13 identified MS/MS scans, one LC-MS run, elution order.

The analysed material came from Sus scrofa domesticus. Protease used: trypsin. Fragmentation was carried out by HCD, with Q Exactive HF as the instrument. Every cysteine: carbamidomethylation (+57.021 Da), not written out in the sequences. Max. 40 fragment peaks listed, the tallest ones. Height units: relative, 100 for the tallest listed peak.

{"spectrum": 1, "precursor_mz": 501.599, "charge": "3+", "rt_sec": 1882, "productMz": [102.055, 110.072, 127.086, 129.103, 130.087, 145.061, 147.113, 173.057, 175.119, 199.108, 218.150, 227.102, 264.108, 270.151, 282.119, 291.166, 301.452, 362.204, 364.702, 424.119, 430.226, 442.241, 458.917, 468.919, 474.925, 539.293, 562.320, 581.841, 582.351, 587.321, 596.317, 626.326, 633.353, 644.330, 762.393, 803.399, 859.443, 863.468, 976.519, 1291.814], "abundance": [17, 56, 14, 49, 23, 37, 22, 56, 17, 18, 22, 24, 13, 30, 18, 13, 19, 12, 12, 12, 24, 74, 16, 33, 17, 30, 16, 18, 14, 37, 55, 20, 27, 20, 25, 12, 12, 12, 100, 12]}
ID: GKGGVTGSPEASIAGSK - probable, 90%
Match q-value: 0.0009
Residues the ladder does not order: G1-S8, S12-I13, G15-S16
Peak annotations:
imm E: 102.055
y1-H2O: 129.103
y1-NH3: 130.087
y1: 147.113
b7-H2O++: 270.151
y3: 291.166
y4: 362.204
y9++: 430.226
b7-H2O: 539.293
y6: 562.320
b8-H2O: 626.326
y7: 633.353
b8: 644.330
y8: 762.393
y9: 859.443

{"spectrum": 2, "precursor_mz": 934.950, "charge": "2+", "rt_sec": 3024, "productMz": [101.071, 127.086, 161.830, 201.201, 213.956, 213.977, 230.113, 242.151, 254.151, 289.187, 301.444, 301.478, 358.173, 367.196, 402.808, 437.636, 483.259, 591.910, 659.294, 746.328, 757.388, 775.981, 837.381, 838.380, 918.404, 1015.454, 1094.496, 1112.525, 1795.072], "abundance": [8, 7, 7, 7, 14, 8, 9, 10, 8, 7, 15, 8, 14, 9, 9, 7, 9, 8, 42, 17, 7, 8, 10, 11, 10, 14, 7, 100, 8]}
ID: ASLQTQQPPATSPGGGDEK - probable, 90%
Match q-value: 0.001
Residues the ladder does not order: A1-Q7, A10-T11, P13-K19
Peak annotations:
imm Q: 101.071
int QT: 230.113
int LQ: 242.151
b3-H2O: 254.151
int PPAT: 367.196
b5-H2O: 483.259
y7: 659.294
y8: 746.328
b7: 757.388
y10: 918.404
y11: 1015.454
y12-H2O: 1094.496
y12: 1112.525

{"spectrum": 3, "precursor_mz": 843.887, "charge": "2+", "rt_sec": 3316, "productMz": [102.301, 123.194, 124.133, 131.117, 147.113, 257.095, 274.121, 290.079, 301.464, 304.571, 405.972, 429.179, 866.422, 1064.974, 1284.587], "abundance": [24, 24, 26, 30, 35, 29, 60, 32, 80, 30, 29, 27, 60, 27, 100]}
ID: ICEPGYTPSYKEDK - probable, 90%
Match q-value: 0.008
Source protein: Cathepsin B (CTSB, A1E295)
Protein's organism: Sus scrofa
Residues the ladder does not order: I1-C2, P4-T7, P8-D13
Peak annotations:
y1: 147.113
b2: 274.121
int CE: 290.079
y7: 866.422
y11: 1284.587

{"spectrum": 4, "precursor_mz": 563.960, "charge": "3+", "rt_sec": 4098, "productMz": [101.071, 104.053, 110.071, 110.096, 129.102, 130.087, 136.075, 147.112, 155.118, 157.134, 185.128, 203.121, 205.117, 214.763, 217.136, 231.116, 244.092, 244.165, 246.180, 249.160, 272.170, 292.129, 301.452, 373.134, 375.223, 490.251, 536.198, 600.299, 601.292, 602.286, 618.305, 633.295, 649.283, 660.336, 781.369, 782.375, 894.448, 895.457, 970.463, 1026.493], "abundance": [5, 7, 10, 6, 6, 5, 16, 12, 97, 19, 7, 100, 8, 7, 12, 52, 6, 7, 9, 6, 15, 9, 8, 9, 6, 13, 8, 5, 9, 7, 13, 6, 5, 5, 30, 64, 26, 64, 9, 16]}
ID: ALADLVHSHIQSNER - probable, 90%
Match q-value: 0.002
Source protein: Ferrochelatase (FECH, D0G7F9)
Protein's organism: Sus scrofa
Residues the ladder does not order: A1-L2, A3-D4, L5-H7, S8-I10, Q11-R15
Peak annotations:
imm Q: 101.071
imm H: 110.071
a2: 157.134
b2: 185.128
y5: 633.295
y11++: 660.336
y8: 970.463

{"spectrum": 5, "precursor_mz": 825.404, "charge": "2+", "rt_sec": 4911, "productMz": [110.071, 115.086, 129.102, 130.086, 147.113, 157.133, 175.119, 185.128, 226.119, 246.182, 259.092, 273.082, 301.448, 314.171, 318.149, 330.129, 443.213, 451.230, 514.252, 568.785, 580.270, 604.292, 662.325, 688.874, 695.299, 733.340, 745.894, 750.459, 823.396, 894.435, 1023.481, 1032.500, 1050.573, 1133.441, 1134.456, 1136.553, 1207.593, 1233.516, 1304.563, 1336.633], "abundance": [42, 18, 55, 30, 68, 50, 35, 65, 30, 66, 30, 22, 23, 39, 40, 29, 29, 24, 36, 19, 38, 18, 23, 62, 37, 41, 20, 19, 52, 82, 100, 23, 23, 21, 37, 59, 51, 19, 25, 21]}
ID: ALEEALEAKDEFER - confident, 99%
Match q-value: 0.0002
Residues the ladder does not order: A1-L2, F12-E13
Peak annotations:
a2: 157.133
y1: 175.119
b2: 185.128
int EE: 259.092
b3: 314.171
int EEA: 330.129
b4: 443.213
y3: 451.230
b5: 514.252
y9++: 568.785
y4: 580.270
y10++: 604.292
y5: 695.299
y12++: 733.340
y6: 823.396
y7: 894.435
y8: 1023.481
y9: 1136.553
y10: 1207.593
y11: 1336.633

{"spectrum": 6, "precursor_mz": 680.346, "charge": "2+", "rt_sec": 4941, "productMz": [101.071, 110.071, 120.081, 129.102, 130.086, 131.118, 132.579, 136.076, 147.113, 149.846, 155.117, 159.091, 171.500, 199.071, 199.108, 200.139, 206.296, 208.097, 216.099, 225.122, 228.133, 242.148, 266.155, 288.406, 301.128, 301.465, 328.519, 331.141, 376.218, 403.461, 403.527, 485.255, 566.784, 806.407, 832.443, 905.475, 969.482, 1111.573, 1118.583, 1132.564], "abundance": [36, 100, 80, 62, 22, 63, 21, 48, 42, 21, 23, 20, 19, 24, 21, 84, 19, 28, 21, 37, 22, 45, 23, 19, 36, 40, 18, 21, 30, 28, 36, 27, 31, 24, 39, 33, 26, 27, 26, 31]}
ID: NIYHDLEQSIK - probable, 90%
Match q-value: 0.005
Residues the ladder does not order: N1-I2, D5-I10
Peak annotations:
imm Q: 101.071
imm H: 110.071
y1-H2O: 129.102
y1-NH3: 130.086
imm Y: 136.076
y1: 147.113
a2: 200.139
b2: 228.133
y8++: 485.255
y9++: 566.784
y7: 832.443
y9: 1132.564

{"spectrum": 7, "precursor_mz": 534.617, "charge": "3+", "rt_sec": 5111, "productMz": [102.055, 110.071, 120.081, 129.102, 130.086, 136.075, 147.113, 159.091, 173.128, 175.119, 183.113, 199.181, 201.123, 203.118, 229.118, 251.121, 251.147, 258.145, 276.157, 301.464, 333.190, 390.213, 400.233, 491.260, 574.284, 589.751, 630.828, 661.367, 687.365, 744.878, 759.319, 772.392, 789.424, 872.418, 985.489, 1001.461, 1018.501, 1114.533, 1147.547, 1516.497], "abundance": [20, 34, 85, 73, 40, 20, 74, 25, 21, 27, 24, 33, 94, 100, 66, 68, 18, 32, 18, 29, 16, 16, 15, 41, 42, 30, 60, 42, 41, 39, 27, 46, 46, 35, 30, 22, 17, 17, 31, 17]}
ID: LDILEQERTDLEK - confident, 99%
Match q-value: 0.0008
Source protein: Spectrin alpha chain, non-erythrocytic 1 (SPTAN1, A0A0B8RZ36)
Protein's organism: Sus scrofa
Residues the ladder does not order: Q6-L11
Peak annotations:
imm E: 102.055
y1-H2O: 129.102
y1-NH3: 130.086
y1: 147.113
a2: 201.123
b2: 229.118
y2-H2O: 258.145
y2: 276.157
y9++: 574.284
y10++: 630.828
y11++: 687.365
y12++: 744.878
y8: 1018.501
y9: 1147.547
Probably co-isolated: FMQAVTGWK [z=2] - y2 333.190, y3 390.213, y4 491.260, y6 661.367, y7 789.424

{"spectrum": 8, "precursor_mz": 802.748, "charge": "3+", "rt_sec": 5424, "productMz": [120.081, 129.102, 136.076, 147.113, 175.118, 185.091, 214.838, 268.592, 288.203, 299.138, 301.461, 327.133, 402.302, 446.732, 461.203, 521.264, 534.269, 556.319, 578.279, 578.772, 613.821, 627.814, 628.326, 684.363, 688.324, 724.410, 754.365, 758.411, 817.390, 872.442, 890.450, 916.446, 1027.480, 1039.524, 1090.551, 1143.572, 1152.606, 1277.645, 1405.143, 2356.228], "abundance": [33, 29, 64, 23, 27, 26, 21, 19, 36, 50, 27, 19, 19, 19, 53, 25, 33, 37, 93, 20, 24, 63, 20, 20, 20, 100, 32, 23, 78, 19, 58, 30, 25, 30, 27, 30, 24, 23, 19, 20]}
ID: LRDVTHSTMNVLWEPAPGQVR - probable, 90%
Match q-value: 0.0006
Residues the ladder does not order: L1-M9, W13-E14, P17-V20
Peak annotations:
y1: 175.118
b8-H2O++: 446.732
b9++: 521.264
y5: 556.319
b10++: 578.279
b11++: 627.814
b12++: 684.363
y7: 724.410
b15++: 890.450
y9: 1039.524
y10: 1152.606
Probably co-isolated: SPFEVQVGPEAGMQK [z=2] - y1 147.113, b2 185.091, b4 461.203, y5 534.269, b6 688.324, y8 817.390, y11 1143.572

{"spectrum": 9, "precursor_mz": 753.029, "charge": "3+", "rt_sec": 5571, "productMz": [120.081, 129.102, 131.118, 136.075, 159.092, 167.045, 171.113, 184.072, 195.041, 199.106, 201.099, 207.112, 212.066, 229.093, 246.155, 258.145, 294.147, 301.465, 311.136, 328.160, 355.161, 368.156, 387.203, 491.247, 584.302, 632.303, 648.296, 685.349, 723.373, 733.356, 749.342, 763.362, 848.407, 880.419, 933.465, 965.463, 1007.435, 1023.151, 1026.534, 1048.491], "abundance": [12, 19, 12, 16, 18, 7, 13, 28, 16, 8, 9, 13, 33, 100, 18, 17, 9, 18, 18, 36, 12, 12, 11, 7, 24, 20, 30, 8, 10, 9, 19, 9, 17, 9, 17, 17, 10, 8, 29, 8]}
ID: NNVGLSFYADKAEVTPEQM(ox)K - probable, 90%
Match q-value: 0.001
Residues the ladder does not order: G4-L5, S6-F7, Y8-K11, A12-E13, P16-Q18, M19-K20
Peak annotations:
imm F: 120.081
y1-H2O: 129.102
imm Y: 136.075
int GL: 171.113
int TP: 199.106
a2: 201.099
b2-NH3: 212.066
b2: 229.093
int GLS: 258.145
y2: 294.147
b3-NH3: 311.136
b3: 328.160
int PEQ: 355.161
b4-NH3: 368.156
y5-CH4SO: 584.302
b12-NH3++: 632.303
y5: 648.296
y6-CH4SO: 685.349
y6: 749.342
y13++: 763.362
y7: 848.407
y15++: 880.419
y17-CH4SO++: 933.465
y17++: 965.463
y9: 1048.491

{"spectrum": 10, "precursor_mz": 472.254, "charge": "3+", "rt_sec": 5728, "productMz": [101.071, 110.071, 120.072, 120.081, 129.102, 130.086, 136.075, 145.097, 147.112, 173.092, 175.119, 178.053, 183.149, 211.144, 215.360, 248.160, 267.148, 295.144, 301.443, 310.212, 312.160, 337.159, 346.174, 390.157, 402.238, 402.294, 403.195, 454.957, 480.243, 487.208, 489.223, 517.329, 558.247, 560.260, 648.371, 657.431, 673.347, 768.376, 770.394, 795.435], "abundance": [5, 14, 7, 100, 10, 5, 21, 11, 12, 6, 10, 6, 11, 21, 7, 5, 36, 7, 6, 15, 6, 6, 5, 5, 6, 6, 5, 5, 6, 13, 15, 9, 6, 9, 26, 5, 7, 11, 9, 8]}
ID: TAPLVYPLAPCGR - confident, 99%
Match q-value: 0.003
Source protein: IgG heavy chain (IGHG, L8B0T7)
Protein's organism: Sus scrofa
Residues the ladder does not order: T1-A2, P3-Y6, P10-G12
Peak annotations:
imm Y: 136.075
a2: 145.097
b2: 173.092
y1: 175.119
y4: 489.223
y5: 560.260
y6: 673.347
y7: 770.394

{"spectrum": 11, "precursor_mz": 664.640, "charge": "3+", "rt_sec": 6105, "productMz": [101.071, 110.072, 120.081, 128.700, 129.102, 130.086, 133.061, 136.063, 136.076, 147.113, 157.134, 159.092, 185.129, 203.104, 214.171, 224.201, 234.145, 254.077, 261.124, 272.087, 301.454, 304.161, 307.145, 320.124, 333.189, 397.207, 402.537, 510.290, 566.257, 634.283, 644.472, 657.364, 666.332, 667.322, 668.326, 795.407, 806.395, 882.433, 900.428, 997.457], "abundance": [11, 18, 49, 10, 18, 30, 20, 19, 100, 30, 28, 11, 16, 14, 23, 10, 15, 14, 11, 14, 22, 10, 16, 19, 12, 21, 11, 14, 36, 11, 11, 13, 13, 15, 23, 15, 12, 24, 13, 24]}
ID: TTPPQQDMDGTYFLYSK - probable, 90%
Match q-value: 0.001
Source protein: IgG heavy chain (IGHG, L8B0T7)
Protein's organism: Sus scrofa
Residues the ladder does not order: Q5-Y12, L14-Y15
Peak annotations:
imm Q: 101.071
imm F: 120.081
y1-H2O: 129.102
y1-NH3: 130.086
imm Y: 136.076
y1: 147.113
b2: 203.104
y2: 234.145
b4: 397.207
y4: 510.290
int PPQQD: 566.257
y5: 657.364

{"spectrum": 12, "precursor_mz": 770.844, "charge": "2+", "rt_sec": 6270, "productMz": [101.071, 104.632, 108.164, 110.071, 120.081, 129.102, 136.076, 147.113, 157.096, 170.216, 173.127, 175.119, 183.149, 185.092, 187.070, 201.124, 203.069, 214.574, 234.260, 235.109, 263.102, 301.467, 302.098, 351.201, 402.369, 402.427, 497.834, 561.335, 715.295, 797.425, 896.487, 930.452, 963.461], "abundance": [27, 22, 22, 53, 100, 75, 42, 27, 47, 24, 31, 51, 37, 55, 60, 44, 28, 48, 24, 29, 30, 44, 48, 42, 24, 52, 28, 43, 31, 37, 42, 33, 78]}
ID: DADFEGTDEPIFGK - probable, 90%
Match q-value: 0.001
Residues the ladder does not order: D1-A2, F4-E5, G6-E9, P10-I11, F12-G13
Peak annotations:
imm F: 120.081
y1-H2O: 129.102
y1: 147.113
b2: 187.070
b3: 302.098
y3: 351.201
y5: 561.335
y9: 963.461

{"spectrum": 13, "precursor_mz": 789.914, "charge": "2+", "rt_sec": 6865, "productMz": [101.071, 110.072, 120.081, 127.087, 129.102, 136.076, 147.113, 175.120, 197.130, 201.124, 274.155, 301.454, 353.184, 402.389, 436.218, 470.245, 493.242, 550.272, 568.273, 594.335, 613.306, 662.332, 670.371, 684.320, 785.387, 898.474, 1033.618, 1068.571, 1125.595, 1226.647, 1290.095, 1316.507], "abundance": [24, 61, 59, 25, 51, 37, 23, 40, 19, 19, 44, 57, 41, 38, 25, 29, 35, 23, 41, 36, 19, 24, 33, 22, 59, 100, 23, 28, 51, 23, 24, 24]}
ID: (pyro)-QLQTGGIIDTVTGHR - confident, 99%
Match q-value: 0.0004
Residues the ladder does not order: Q1-Q3, T10-V11, T12-H14
Peak annotations:
imm Q: 101.071
imm H: 110.072
y1: 175.120
a2: 197.130
int TV: 201.124
b3: 353.184
b4-H2O: 436.218
y4: 470.245
b5-H2O: 493.242
b6-H2O: 550.272
b6: 568.273
y6: 670.371
y7: 785.387
y8: 898.474
y10: 1068.571
y11: 1125.595
y12: 1226.647